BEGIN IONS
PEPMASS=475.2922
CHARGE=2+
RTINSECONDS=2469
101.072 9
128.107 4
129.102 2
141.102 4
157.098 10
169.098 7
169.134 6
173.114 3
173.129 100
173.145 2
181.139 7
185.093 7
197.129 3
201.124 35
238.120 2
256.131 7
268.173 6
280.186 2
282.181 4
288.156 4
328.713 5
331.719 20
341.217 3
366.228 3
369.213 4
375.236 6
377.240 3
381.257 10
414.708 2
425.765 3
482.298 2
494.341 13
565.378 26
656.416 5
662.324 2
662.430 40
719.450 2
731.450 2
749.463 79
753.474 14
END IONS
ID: TVSPALISR[+6.0201]
Certainty: 99%
PTMs: a heavy SILAC label on R9; Formula: C35[13C]6H74N12O13; Monoisotopic mass: 948.5700 Da; Error: -0.1 ppm; From protein: Cullin-associated NEDD8-dissociated protein 1 (CAND1, Q86VP6); Protein positions: 374-382; Protein's organism: Homo sapiens; Precursor neutral mass: 948.570 Da
Fragment ions:
a2	173.129
y7	749.463
y6	662.430
b2	201.124
y5	565.378
y6++	331.719
y4	494.341
y3	381.257
internal SP-CO	157.098
internal SPA	256.131
internal PA	169.098
y1	181.139
internal SP	185.093
y2	268.173
y7++	375.236
internal PAL	282.181
internal SPAL	369.213
b3	288.156
internal PA-CO	141.102
y7-H2O++	366.228
y7-H2O	731.450
internal SPA-H2O	238.120
internal PALIS	482.298

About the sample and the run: The material is from Homo sapiens. The sample: strain: SNU-5; material: cells; health: stomach cancer; fraction: fraction 7. The digesting enzyme was trypsin. Spectra were acquired by HCD fragmentation; the instrument was Q Exactive.